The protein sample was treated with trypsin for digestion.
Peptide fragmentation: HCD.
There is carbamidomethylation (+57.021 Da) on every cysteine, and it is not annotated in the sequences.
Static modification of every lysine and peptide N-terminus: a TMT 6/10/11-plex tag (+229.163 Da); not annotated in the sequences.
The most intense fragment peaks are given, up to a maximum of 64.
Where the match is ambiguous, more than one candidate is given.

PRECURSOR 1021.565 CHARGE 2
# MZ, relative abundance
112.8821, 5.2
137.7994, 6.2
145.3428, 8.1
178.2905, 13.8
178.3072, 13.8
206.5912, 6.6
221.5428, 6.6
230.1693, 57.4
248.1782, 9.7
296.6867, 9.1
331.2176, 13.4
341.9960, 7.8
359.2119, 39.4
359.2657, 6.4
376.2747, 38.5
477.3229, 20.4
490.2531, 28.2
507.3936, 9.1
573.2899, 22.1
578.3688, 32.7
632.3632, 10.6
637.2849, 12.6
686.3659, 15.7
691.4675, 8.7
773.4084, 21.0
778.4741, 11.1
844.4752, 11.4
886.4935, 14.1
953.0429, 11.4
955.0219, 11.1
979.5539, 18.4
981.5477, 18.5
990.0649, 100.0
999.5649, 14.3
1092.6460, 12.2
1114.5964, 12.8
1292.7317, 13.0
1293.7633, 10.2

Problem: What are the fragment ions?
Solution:
mz,ion
376.2747,y1 +K
477.3229,y2 +T
578.3688,y3 +T
778.4741,y5 +SI
979.5539,y7 +NS
1092.6460,y8 +I
359.2119,b1 +E
490.2531,b2 +M
637.2849,b3 +M[Oxidation]
573.2899,b3-CH4SO
773.4084,b5-CH4SO
886.4935,b6-CH4SO
331.2176,a1
230.1693,whole tag

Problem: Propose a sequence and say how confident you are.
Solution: EMM[Oxidation]LSIINSSITTK
ID confidence: secure, 98%
Competing matches: none found

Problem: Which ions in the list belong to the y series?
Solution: y1, y2, y3, y5, y7 and y8.